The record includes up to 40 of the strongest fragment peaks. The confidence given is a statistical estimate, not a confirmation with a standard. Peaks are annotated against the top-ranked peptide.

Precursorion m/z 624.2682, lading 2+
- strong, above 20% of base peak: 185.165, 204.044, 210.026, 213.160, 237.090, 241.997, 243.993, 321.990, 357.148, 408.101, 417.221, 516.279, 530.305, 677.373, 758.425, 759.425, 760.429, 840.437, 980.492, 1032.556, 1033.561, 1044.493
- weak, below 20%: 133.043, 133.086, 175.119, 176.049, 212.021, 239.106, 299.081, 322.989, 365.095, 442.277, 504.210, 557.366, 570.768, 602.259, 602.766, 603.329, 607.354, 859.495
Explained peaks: immonium C(cam) at 133.043; y1 at 175.119; a1 at 176.049; b1 at 204.044; b3 at 408.101; y3 at 417.221; y4 at 530.305; y5 at 677.373; y6 at 840.437; y8-CH4SO at 980.492; y8 at 1044.493
Putative IDs:
  [Carbamyl]-C[Carbamidomethyl]GM[Oxidation]YFINQR - 90%
Modified residues: carbamylation on the N-terminus, carbamidomethylation on C1 and oxidation on M3; Elemental formula: C52H78N16O16S2; Calculated monoisotopic mass: 1246.5223 Da; Intensity explained: 32%; Bonds covered: 6 of 8; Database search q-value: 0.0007; Protein: Small ribosomal subunit protein uS2 (rpsB, Q3ZZC1); Neutral mass: 1246.522 Da; Order not fixed by the main ion series: G2-M3, N7-Q8

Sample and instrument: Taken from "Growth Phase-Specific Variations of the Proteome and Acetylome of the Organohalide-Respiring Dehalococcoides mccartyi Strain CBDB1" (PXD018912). Source species: Dehalococcoides mccartyi CBDB1. Sample conditions: strain: CBDB1; material: cells; medium: carbonate-buffered synthetic medium with acetate, hydrogen and 1,2,3-trichlorobenzene. Proteins were digested with trypsin.